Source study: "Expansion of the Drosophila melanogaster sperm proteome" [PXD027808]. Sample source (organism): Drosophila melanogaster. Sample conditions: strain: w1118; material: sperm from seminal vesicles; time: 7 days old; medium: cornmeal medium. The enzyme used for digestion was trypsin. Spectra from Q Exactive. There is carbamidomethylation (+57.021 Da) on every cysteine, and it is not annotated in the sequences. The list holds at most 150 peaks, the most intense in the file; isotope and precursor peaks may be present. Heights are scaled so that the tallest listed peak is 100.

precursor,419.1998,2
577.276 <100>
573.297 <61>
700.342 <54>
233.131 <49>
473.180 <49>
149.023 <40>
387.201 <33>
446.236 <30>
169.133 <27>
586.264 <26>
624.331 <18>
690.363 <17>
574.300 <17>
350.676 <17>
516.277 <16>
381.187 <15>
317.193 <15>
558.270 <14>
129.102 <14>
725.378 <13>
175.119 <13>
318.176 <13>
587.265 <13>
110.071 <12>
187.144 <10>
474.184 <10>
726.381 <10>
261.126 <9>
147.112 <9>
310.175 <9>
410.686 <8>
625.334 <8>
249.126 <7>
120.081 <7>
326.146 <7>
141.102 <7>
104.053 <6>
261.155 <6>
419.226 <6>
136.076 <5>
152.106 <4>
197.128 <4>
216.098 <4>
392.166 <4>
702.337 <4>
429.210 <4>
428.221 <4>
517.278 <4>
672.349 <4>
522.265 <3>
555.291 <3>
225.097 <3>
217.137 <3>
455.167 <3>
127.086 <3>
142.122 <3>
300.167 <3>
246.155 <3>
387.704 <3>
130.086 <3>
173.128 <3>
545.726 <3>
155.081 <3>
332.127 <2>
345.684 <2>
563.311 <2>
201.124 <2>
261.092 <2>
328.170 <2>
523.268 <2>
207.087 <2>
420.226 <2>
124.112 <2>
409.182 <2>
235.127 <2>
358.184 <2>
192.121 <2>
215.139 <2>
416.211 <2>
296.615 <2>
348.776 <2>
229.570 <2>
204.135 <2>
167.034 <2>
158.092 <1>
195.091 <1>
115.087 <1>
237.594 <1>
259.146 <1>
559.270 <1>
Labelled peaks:
y5	577.276
a2	233.131
precursor-CH4SO^2	387.201
y4	446.236
y6	690.363
y3	317.193
y1	175.119
b2	261.126
precursor-NH3^2	410.686
immonium M	104.053
b2-CH4SO	197.128
b3	392.166
y4-NH3	429.210
y4-H2O	428.221
y6-H2O	672.349
y3-NH3	300.167
y2	246.155
precursor-CH4SO^2 M+1	387.704
int. MEA	332.127
y6^2	345.684
b3-CH4SO	328.170
y1-NH3	158.092
Leading candidate: M(ox)IMEAAR
Confidence: confident
Molecular formula: C33H60N10O11S2
Calculated monoisotopic mass: 836.3884 Da
Error: -4.1 ppm
Share of listed intensity explained: 34%
Source protein: Dynein, axonemal, heavy chain 3, isoform D (Dnah3, Q9VZ77)
Protein positions: 3814-3820
Precursor neutral mass: 836.385 Da
Order not shown by the fragments: none
Likely interfering peptide: HSTM(ox)LVGPTGGGK, charge 3, m/z 419.88; its peaks: y1 147.112, y2 204.135, b2 225.097, y3 261.155, y4 318.176, b3 326.146, y5 419.226, b4 473.180, y6 516.277, y7 573.297, b5 586.264